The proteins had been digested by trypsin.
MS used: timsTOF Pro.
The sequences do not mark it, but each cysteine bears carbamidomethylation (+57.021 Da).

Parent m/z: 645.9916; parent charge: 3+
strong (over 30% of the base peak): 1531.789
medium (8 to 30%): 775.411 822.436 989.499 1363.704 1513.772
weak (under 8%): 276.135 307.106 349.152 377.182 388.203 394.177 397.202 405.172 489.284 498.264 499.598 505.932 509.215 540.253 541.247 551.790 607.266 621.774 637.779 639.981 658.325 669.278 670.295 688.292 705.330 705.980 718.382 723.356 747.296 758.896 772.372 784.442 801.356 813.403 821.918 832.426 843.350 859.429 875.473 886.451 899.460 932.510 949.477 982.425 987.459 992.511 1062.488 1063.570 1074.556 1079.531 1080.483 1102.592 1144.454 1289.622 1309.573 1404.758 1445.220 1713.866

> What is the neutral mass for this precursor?
Mass (neutral) 1934.953 Da, computed as (m/z − 1.00728) × 3.

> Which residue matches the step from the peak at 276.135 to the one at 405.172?
The separation is 129.037, consistent with glutamate (E) at residue mass 129.043.

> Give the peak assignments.
276.135 [b3], 377.182 [a4], 388.203 [y8²⁺], 405.172 [b4], 489.284 [y4], 551.790 [y11²⁺], 639.981 [precursor-H2O³⁺], 670.295 [b7-NH3], 718.382 [y7], 775.411 [y8], 821.918 [y16-H2O²⁺], 989.499 [y10], 1062.488 [b10], 1102.592 [y11], 1363.704 [y13], 1513.772 [y15-H2O], 1531.789 [y15]

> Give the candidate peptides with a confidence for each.
AGFEPANFLDVGGTADAKR
Confidence: 99%
Other contenders: none found

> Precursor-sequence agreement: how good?
Calc. m/z 645.9902, error +2.2 ppm.

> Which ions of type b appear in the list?
b3, b4 and b10.